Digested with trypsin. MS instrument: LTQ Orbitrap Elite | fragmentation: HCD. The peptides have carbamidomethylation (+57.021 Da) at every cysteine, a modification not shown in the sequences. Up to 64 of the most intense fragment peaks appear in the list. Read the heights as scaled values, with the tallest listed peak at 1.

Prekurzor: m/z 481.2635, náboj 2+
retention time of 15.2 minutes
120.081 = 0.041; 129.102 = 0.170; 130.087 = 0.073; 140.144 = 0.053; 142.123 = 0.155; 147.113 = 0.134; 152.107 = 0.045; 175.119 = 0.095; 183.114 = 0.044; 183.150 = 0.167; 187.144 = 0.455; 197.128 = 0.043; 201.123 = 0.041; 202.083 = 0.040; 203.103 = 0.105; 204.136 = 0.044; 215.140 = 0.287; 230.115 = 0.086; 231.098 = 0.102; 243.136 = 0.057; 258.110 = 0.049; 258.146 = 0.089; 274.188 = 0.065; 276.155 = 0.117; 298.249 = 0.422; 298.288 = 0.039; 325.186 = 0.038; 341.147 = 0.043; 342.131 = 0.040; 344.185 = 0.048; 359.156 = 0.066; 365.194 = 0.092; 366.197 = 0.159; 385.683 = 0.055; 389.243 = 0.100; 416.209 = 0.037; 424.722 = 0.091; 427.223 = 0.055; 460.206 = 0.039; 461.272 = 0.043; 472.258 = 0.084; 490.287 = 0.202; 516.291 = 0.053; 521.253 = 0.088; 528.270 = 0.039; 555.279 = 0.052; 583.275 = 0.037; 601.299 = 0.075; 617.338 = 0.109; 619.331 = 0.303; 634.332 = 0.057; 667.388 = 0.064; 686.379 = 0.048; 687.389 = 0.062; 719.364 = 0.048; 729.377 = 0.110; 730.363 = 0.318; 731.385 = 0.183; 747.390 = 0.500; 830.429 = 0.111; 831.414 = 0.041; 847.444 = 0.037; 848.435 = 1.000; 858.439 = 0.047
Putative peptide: ITQETLEK (confidence 0.99)
Molecular formula: C41H72N10O16
Calculated mass: 960.5128 Da
Precursor error: -0.3 ppm
Explained intensity: 66%
Backbone bonds with an ion: 7 of 7
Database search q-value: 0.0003
Peaks accounted for:
* 129.102 = y1-H2O
* 130.087 = y1-NH3
* 147.113 = y1
* 187.144 = a2
* 197.128 = b2-H2O
* 203.103 = ET-CO internal
* 215.140 = b2
* 230.115 = TQ internal
* 231.098 = ET internal
* 243.136 = LE internal
* 258.110 = QE internal
* 258.146 = y2-H2O
* 276.155 = y2
* 325.186 = b3-H2O
* 341.147 = TQE-H2O internal
* 359.156 = TQE internal
* 365.194 = y6-H2O(2+)
* 389.243 = y3
* 416.209 = y7-NH3(2+)
* 424.722 = y7(2+)
* 460.206 = TQET internal
* 472.258 = precursor-H2O(2+)
* 490.287 = y4
* 555.279 = b5-H2O
* 619.331 = y5
* 686.379 = b6
* 729.377 = y6-H2O
* 730.363 = y6-NH3
* 747.390 = y6
* 830.429 = y7-H2O
* 831.414 = y7-NH3
* 848.435 = y7